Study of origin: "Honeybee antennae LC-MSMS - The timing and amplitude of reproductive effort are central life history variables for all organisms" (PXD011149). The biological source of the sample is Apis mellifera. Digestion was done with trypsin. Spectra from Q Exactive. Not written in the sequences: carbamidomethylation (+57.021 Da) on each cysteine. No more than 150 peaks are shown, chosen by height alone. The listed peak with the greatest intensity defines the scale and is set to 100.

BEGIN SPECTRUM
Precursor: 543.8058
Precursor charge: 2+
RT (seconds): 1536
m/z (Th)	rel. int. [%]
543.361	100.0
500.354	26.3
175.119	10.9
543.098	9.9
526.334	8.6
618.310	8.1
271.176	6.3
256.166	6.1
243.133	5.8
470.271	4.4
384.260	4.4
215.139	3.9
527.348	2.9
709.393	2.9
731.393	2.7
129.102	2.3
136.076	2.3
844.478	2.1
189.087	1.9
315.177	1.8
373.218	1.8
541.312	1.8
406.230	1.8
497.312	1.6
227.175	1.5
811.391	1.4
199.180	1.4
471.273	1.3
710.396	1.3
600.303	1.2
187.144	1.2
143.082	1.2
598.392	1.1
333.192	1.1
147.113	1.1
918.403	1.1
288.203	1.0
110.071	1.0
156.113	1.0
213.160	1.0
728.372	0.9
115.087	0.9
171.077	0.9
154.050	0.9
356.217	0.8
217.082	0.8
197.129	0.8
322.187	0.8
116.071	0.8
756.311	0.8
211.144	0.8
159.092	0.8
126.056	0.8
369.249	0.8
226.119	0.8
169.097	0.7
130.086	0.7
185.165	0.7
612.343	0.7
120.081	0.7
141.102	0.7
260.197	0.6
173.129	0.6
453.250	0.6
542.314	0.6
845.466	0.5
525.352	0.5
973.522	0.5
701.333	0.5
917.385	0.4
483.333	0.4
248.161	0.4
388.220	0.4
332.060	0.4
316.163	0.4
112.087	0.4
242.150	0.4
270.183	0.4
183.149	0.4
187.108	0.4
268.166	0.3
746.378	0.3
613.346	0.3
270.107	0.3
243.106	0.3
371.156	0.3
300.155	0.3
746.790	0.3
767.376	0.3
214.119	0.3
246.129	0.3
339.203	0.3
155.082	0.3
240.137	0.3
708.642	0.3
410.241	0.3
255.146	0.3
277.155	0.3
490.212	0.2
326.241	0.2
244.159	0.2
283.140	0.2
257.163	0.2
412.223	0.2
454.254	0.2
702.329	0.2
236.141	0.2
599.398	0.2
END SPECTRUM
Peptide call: IEILPDGTTK - 99%
PTMs: none; Matched intensity: 12%; Backbone bonds with an ion: 7 of 9; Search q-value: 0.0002; Species: Apis mellifera; Order not fixed by the main ion series: P5-D6, G7-T8
Peak annotations: 147.11 y1 +K, 248.16 y2 +T, 406.23 y4 +GT, 618.31 y6 +PD, 731.39 y7 +L, 844.48 y8 +I, 973.52 y9 +E, 243.13 b2 +IE, 356.22 b3 +I, 129.10 y1-H2O, 130.09 y1-NH3, 388.22 y4-H2O, 600.30 y6-H2O, 215.14 a2
Likely co-fragmented peptide: SEGWDKVDPAAPPTR, 3+, precursor 542.60. Ions: 175.12 y1, 217.08 b2, 373.22 y3, 470.27 y4, 541.31 y5, 612.34 y6